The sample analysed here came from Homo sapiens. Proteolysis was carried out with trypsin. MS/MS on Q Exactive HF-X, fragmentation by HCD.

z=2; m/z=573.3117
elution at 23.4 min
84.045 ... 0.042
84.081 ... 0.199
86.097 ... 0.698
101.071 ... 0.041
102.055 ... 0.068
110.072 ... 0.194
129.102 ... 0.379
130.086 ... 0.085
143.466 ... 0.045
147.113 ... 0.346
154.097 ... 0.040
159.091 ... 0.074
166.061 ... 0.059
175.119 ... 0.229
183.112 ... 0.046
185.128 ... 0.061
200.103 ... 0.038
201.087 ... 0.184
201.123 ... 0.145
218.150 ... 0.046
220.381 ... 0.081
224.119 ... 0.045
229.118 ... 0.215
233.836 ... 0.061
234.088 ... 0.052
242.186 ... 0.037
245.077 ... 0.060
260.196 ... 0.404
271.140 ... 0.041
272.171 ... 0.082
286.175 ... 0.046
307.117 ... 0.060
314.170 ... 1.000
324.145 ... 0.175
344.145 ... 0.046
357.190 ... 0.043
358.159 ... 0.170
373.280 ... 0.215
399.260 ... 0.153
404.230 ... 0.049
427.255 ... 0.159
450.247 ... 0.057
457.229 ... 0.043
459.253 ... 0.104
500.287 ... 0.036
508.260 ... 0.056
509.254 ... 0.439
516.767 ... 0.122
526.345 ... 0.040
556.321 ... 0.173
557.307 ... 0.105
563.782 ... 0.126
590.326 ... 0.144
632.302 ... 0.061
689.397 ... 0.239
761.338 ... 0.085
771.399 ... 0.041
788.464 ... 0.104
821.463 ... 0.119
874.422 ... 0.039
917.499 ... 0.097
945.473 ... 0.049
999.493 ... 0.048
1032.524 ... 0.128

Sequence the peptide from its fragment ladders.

Precursor m/z 573.3117 at 2+ works out to 1144.609 Da neutral mass.

y ions in order from the C-terminus, measured from water plus a proton (19.018):
y1 147.113: +128.095 = K
y? 590.326: +443.213 = unidentified residues
y? 689.397: +99.071 = V
y? 788.464: +99.067 = V
y? 917.499: +129.035 = E
y? 1032.524: +115.025 = D
The last y ion falls 113.09 short of MH+, which corresponds to L/I

b-ion series, N-terminus onward, starting at 1.007 (a proton):
b2 229.118: +228.111 = a mass that would fit D + L/I, or E + V, or M + P
b3 358.159: +129.041 = E
b4 457.229: +99.070 = V
b? 999.493: +542.264 = unidentified residues
Difference between MH+ less water and the last b ion: 128.11 = K

These singly charged ions give only part of the sequence: LDEVV[443.213 Da]K. Each L may be isoleucine.

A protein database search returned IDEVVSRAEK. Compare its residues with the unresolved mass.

SRAE weighs 443.213, for the gap of 443.213.
Peptide mass: 1144.609 Da (calculated).

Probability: 0.99
Peaks accounted for: 147.113 = y1 +K; 590.326 = y5; 689.397 = y6 +V; 788.464 = y7 +V; 917.499 = y8 +E; 459.253 = y8 2+; 1032.524 = y9 +D; 516.767 = y9 2+; 229.118 = b2 +ID; 358.159 = b3 +E; 457.229 = b4 +V; 999.493 = b9; 129.102 = y1-H2O; 130.086 = y1-NH3; 450.247 = y8-H2O 2+; 508.260 = y9-NH3 2+; 201.123 = a2; 286.175 = VVS internal; 344.145 = DEV internal; 357.190 = RAE internal; 84.045 = imm(E-H2O); 84.081 = imm(K-NH3); 86.097 = imm(L/I); 102.055 = imm(E)